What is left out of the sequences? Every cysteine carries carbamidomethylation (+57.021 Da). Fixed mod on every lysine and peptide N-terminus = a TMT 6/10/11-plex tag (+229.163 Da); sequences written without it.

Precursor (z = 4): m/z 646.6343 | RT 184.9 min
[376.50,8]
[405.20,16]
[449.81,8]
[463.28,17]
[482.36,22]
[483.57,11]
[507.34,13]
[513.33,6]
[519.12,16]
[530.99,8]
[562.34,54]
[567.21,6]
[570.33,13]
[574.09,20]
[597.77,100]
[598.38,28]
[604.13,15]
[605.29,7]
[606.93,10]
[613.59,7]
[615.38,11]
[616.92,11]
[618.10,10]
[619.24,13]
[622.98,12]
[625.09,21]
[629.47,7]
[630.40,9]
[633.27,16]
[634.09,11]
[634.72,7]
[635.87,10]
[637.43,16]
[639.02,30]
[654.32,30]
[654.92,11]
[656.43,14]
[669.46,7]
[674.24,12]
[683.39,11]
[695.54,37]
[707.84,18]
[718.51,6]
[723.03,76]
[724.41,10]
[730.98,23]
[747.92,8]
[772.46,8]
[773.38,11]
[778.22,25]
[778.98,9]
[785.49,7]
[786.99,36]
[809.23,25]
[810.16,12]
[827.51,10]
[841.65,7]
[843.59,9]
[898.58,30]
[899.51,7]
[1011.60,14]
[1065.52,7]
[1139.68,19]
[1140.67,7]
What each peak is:
mz,ion
463.28,y(2)
513.33,b(3)
562.34,y(6)(2+)
570.33,b(4) or b(10)(2+)
597.77,y(7)(2+)
639.02,b(11)(2+)
654.32,y(8)(2+)
683.39,b(5)
695.54,b(12)(2+)
723.03,y(9)(2+)
724.41,y(17)(3+)
730.98,b(13)(2+)
747.92,y(18)(3+)
786.99,y(10)(2+)
827.51,b(7)
843.59,y(11)(2+)
898.58,b(8)
899.51,b(8) M+1
1011.60,b(9)
1139.68,b(10)
1140.67,b(10) M+1
Sequences that fit: {"IAVGISGAIQHLAGMKDSK": "99%"}
PTMs: only the fixed ones; Elemental formula: C106[13C]12H202N27[15N]3O31S; Calculated monoisotopic mass: 2582.5187 Da; Precursor mass error: -4.1 ppm; Intensity explained: 51%; Backbone bonds with an ion: 12 of 18; Organism: Rattus norvegicus; Precursor neutral mass: 2582.508 Da; Cleavage: one end was not made by the enzyme; Residues whose order the peaks leave open: G4-I5, S6-G7, G14-D17, S18-K19

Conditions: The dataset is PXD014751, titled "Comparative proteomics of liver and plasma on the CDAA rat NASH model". Source species: Rattus norvegicus. Recorded for this sample: strain: Han Wistar (RjHan:WI); time: 12 weeks on diet; diet: CDAA and CSAA animals mixed in one TMT plex. Cleavage enzyme: trypsin. Fragment spectra were generated by CID and measured on Orbitrap Fusion Lumos. Fragment masses are of low resolution, good to about 0.5 m/z.